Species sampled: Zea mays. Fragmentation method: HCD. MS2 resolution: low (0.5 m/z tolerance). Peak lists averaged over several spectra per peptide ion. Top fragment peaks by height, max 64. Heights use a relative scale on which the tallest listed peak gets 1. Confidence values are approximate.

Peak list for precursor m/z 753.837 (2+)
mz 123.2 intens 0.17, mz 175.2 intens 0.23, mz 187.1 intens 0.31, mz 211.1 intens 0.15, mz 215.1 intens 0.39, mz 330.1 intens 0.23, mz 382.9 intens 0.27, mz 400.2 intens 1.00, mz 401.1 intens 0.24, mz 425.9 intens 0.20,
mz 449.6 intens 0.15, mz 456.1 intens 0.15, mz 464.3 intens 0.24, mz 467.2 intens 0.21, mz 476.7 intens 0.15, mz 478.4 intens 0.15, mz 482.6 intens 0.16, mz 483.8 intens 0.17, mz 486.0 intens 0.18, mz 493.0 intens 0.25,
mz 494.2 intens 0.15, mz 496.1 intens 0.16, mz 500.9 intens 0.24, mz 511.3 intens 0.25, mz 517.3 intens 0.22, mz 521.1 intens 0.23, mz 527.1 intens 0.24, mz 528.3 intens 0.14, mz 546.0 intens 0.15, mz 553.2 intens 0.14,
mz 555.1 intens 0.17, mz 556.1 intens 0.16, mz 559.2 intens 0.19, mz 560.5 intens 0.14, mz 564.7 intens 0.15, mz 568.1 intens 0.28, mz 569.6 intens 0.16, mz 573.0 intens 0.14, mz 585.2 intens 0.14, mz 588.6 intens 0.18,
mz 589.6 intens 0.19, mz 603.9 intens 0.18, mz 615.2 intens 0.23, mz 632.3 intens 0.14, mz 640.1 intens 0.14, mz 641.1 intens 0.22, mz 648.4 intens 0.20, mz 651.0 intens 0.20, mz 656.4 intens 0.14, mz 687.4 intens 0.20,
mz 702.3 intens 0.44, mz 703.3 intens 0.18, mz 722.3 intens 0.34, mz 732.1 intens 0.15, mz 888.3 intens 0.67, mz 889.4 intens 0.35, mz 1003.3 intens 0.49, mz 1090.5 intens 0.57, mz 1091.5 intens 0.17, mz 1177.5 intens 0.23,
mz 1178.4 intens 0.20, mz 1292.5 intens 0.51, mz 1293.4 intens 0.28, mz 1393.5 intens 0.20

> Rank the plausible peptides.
{"ITDSSDGESSQPQR": "99%"}

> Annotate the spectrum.
y1: 175.2
y3: 400.2
y4: 528.3
y5: 615.2
y6: 702.3
y8: 888.3
y9: 1003.3
y10: 1090.5
y11: 1177.5
y12: 1292.5
y13: 1393.5
b2: 215.1
b3: 330.1
y4-NH3: 511.3
a2: 187.1
y3 isotope: 401.1
y6 isotope: 703.3
y8 isotope: 889.4
y10 isotope: 1091.5
y11 isotope: 1178.4
y12 isotope: 1293.4

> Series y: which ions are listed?
y1, y3, y4, y5, y6, y8, y9, y10, y11, y12 and y13.

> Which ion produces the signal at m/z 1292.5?
The peak at m/z 1292.5 belongs to y12, i.e. the last 12 residues (DSSDGESSQPQR), charge 1+.

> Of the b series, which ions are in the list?
b2 and b3.